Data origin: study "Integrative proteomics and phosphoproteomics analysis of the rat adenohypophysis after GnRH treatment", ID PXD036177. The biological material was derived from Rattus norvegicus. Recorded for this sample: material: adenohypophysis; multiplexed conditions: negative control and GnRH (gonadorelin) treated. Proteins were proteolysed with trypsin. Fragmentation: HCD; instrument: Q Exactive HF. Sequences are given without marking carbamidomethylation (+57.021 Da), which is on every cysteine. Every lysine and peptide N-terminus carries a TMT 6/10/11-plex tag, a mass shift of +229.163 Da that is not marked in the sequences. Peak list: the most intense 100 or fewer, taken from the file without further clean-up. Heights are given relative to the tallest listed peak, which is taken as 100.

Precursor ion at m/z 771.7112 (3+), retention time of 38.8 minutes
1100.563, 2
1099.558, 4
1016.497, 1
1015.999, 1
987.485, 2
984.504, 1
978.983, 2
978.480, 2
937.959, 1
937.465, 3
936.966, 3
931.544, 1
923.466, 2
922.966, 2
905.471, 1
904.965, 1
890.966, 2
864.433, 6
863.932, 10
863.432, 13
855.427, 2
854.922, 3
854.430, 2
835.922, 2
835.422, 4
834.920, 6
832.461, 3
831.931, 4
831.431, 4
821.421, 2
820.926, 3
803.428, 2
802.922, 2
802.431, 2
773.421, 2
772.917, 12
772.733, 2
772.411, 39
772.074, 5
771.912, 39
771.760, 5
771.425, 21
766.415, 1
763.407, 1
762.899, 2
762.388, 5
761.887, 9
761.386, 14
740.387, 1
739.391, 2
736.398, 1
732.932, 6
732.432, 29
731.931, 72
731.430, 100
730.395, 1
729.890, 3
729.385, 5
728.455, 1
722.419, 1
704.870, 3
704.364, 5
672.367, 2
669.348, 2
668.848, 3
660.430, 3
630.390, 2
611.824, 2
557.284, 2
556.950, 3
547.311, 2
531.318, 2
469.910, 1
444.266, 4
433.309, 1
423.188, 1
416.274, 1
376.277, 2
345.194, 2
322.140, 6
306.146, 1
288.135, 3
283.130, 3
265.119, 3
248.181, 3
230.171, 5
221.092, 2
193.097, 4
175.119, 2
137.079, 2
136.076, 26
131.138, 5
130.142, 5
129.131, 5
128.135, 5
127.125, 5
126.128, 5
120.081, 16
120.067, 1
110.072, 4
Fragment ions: y1 +T (120.067); y2 +Y (283.130); b6 2+ (611.824); b7 2+ +N (668.848); b8 2+ +A (704.364); b9 2+ +N (761.386); b10 2+ +F (834.920); b11 2+ +G (863.432); b12 2+ +F (936.966); b13 2+ +T (987.485); b14 2+ +G (1015.999); y2-H2O (265.119); y3-H2O (322.140); y4-H2O (423.188); b11-H2O 2+ (854.430); b11-NH3 2+ (854.922); b13-H2O 2+ (978.480); internal GFT-H2O (288.135); internal GFT (306.146); Imm-F (120.081); Imm-Y (136.076); cleaved tag (230.171); reporter ion (126.128); reporter ion (127.125); reporter ion (128.135); reporter ion (129.131); reporter ion (130.142); reporter ion (131.138); Imm-Y M+1 (137.079); b7 2+ M+1 (669.348); b8 2+ M+1 (704.870); b9 2+ M+1 (761.887); b9 2+ M+2 (762.388); b10 2+ M+1 (835.422); b10 2+ M+2 (835.922); b11-NH3 2+ M+1 (855.427); b11 2+ M+1 (863.932); b11 2+ M+2 (864.433); b12 2+ M+1 (937.465); b12 2+ M+2 (937.959); b13-H2O 2+ M+1 (978.983); b14 2+ M+1 (1016.497)
Proposed peptide: TKEEM(ox)ENANFGFTGYT (99%)
Error: +3.5 ppm; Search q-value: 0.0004; Observed mass: 2312.112 Da